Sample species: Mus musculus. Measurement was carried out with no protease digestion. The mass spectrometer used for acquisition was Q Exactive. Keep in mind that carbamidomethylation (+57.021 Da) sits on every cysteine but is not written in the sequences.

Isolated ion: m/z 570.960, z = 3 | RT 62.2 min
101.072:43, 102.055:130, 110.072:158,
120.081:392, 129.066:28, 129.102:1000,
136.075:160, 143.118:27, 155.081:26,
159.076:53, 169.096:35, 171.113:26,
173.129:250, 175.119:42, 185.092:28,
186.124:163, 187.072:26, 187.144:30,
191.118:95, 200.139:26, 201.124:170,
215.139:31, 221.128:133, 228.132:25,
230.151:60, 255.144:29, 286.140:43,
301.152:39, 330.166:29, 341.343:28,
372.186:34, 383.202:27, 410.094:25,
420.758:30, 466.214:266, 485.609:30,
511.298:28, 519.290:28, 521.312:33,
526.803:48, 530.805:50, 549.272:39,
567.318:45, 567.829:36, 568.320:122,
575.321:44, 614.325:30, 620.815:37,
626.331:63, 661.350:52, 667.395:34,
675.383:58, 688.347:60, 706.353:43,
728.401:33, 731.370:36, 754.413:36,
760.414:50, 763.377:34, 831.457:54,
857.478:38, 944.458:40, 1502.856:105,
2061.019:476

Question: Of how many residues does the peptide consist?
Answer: Peptide length = 17 residues.

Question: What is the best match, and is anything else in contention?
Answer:
1) GKDAVEDLESVGKGAVH [0.99]

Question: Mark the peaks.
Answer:
  102.055 immonium E
  110.072 immonium H
  169.096 b2-NH3
  186.124 b2
  255.144 y2
  301.152 b3
  372.186 b4
  383.202 y4
  511.298 y5
  568.320 y6
  620.815 y12^2
  661.350 y13-H2O^2
  667.395 y7
  754.413 y8
  763.377 y15^2